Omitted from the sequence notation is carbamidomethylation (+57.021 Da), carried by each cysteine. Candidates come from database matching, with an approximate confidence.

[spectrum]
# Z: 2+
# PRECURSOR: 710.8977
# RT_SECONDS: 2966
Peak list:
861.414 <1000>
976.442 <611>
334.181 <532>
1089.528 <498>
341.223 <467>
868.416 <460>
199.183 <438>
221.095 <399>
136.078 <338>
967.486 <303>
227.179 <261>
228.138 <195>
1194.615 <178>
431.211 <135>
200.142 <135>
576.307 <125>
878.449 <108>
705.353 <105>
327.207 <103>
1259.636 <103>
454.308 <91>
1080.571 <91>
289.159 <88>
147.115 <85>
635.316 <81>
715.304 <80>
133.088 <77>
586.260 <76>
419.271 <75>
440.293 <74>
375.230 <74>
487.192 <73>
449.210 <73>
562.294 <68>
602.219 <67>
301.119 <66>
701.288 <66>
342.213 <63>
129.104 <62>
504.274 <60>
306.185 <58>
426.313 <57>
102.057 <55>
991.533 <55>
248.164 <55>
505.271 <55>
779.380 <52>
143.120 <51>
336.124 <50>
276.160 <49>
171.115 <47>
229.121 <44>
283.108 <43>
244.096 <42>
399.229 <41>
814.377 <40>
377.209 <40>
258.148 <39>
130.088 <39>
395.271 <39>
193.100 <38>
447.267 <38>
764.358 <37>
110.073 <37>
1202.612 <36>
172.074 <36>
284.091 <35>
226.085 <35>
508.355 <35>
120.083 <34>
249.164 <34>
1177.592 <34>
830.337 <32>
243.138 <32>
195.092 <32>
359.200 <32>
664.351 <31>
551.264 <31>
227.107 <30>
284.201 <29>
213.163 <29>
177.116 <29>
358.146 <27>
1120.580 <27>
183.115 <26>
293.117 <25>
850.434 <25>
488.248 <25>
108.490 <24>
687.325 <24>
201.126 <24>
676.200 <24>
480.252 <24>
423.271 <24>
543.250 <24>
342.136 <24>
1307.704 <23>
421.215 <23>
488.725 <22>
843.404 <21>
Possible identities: {"ILNLVYEAQETK": "99%"}
Modified residues: none; Precursor mass error: +14.0 ppm; Bond coverage: 11 of 11; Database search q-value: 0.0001; Precursor neutral mass: 1419.781 Da; Order not shown by the fragments: none
Explained peaks:
341.223	b3
868.416	y7
199.183	a2
136.078	imm Y
967.486	y8
227.179	b2
1194.615	y10
576.307	y5
705.353	y6
327.207	internal-NLV
454.308	b4
1080.571	y9
147.115	y1
440.293	internal-LNLV
129.104	y1-H2O
426.313	a4
102.057	imm E
248.164	y2
505.271	y4
377.209	y3
130.088	y1-NH3
1177.592	y10-NH3
359.200	y3-H2O
1307.704	y11
Another precursor seems to contribute: YGIIDPEMEVEK, charge 2, m/z 711.85; its peaks: b2 221.095, y2 276.160, b3 334.181, y3 375.230, b4 447.267, y4 504.274, b5 562.294, y5 635.316, y6 764.358, y7 861.414, y8 976.442, y9 1089.528, y10 1202.612, y11 1259.636

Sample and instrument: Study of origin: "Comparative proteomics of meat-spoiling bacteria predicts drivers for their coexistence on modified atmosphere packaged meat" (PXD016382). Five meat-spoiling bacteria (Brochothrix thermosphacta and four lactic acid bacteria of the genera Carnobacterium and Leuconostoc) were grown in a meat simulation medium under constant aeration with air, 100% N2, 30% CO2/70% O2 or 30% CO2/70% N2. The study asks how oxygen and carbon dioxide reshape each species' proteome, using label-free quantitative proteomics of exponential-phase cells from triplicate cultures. The sample: material: bacterial cells; medium: meat simulation medium; time: exponential growth phase. The digest was prepared with trypsin. Fragmentation by HCD; spectra measured on Q Exactive HF-X.